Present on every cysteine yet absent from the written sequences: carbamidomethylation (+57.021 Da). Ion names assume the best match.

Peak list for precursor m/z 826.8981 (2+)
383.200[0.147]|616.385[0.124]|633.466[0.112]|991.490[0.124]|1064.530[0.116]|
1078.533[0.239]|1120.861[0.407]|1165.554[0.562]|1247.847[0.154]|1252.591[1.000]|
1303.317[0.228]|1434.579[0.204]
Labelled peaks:
ion	m/z
b(4)-H2O	383.200
y(5)	616.385
y(8)	991.490
y(9)	1078.533
y(10)	1165.554
y(11)	1252.591
Possible peptides:
- EASLSSSEMDWILGK (prob. 90%)
Modifications: none
Calculated mass: 1651.7763 Da
Intensity explained: 64%
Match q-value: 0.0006
Precursor neutral mass: 1651.782 Da
Order not shown by the fragments: E1-L4, E8-D10, W11-K15

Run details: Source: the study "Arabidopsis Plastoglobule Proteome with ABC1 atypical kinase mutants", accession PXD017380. The sample under study is from Arabidopsis thaliana. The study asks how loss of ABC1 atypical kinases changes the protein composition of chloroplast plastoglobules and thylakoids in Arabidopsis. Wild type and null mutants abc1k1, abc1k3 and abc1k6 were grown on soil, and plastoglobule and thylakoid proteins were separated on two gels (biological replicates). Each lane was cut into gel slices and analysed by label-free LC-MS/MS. Recorded for this sample: strain: Col-0; time: 2.5 weeks growth; medium: soil, 16 hour photoperiod. Proteolysis was carried out with trypsin. MS/MS acquired on Q Exactive.